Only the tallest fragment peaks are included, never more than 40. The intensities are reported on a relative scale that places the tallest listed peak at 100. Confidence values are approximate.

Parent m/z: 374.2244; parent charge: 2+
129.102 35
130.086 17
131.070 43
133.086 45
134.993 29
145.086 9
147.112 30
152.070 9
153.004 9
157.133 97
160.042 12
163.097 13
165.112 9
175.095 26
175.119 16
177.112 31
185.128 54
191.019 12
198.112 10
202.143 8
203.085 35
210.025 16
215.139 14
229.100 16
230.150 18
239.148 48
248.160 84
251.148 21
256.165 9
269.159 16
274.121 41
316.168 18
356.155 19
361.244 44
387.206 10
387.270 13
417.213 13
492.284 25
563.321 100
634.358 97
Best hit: LAAMLTK
P(correct): 0.99
Formula: C33H62N8O9S | Precursor mass error: -2.4 ppm | Bond coverage: 6 of 6 | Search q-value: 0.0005 | Protein match: IQ domain-containing protein N (Iqcn, A0A1D5RMD1) | Position in protein: 444-450 | Protein's organism: Mus musculus | Residues whose order the peaks leave open: none
Peak identities: 129.102 -> y_1-H2O, 130.086 -> y_1-NH3, 147.112 -> y_1, 157.133 -> a_2, 185.128 -> b_2, 203.085 -> internal-AM, 215.139 -> internal-LT, 230.150 -> y_2-H2O, 248.160 -> y_2, 256.165 -> b_3, 274.121 -> internal-AAM, 316.168 -> internal-AML, 361.244 -> y_3, 387.206 -> b_4, 417.213 -> internal-AMLT, 492.284 -> y_4, 563.321 -> y_5, 634.358 -> y_6

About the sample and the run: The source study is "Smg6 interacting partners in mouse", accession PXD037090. The sample is from Mus musculus. Sample details: material: testis lysate; treatment: immunoprecipitation with anti-SMG7. Digest: trypsin. Instrument: LTQ Orbitrap Elite (fragmentation by HCD).